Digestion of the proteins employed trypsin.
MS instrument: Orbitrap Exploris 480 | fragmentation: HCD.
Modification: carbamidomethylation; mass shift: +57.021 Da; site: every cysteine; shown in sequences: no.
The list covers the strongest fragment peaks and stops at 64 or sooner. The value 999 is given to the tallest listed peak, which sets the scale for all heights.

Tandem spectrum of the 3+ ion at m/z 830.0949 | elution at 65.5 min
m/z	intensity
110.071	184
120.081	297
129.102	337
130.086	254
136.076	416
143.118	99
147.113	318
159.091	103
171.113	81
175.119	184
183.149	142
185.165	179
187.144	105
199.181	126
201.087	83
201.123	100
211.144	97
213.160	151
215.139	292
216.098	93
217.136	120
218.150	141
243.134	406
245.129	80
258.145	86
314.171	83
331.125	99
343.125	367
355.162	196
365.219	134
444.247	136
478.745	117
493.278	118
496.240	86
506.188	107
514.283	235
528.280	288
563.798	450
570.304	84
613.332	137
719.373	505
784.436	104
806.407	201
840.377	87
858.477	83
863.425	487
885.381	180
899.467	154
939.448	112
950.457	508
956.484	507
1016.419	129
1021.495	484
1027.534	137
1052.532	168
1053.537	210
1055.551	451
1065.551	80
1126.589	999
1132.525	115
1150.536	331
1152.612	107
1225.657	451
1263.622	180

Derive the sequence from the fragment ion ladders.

The neutral mass calculated from the precursor m/z 830.0949 and charge 3+ is 2487.263 Da.

y series from the C-terminal end, starting value H2O + H+ (19.018):
y1 147.113: +128.095 = K
y2 218.150: +71.037 = A
y3 365.219: +147.069 = F
y4 493.278: +128.059 = Q
y6 719.373: +226.095 = a gap consistent with E + P
y7 806.407: +87.034 = S
y8 863.425: +57.018 = G
y9 950.457: +87.032 = S
y10 1021.495: +71.038 = A
y11 1150.536: +129.041 = E
y12 1263.622: +113.086 = L/I
Interval from the last y ion to the full peptide (MH+): 1224.65 = residues left unassigned

b ladder as read from the N-terminus, with a proton (1.007) as the base:
b 570.304: +569.297 = residues left unassigned
b 784.436: +214.132 = a gap consistent with L/I + T
b 899.467: +115.031 = D
b 956.484: +57.017 = G
b 1055.551: +99.067 = V
b 1126.589: +71.038 = A
b 1225.657: +99.068 = V

Combined: (569.297 Da)(214.132 Da)DGVAVLEASGS(226.095 Da)QFAK. These steps give only the mass of each gap. L stands for leucine or isoleucine, which have the same mass.

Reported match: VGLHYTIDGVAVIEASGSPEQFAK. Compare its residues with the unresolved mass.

VGLHY weighs 569.296, for the gap of 569.297.
TI weighs 214.132, for the gap of 214.132.
PE weighs 226.095, for the gap of 226.095.
Peptide mass: 2487.265 Da (calculated).

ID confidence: confident
Marked peaks: 110.071 immonium H | 120.081 immonium F | 129.102 a2 | 130.086 y1-17 | 136.076 immonium Y | 143.118 int(GL-28) | 147.113 y1 | 171.113 int(GL) | 185.165 int(VI-28) | 187.144 int(TI-28) | 201.087 int(EA) | 201.123 y2-17 | 213.160 int(VI) | 215.139 int(TI) | 216.098 int(ASG) | 218.150 y2 | 243.134 int(IE) | 314.171 int(IEA) | 355.162 int(PEQ) | 365.219 y3 | 478.745 b9^2+ | 493.278 y4 | 528.280 b10^2+ | 563.798 b11^2+ | 570.304 b5 | 613.332 b12^2+ | 719.373 y6 | 784.436 b7 | 806.407 y7 | 863.425 y8 | 899.467 b8 | 950.457 y9 | 956.484 b9 | 1021.495 y10 | 1053.537 b21-18^2+ | 1055.551 b10 | 1126.589 b11 | 1132.525 y11-18 | 1150.536 y11 | 1225.657 b12 | 1263.622 y12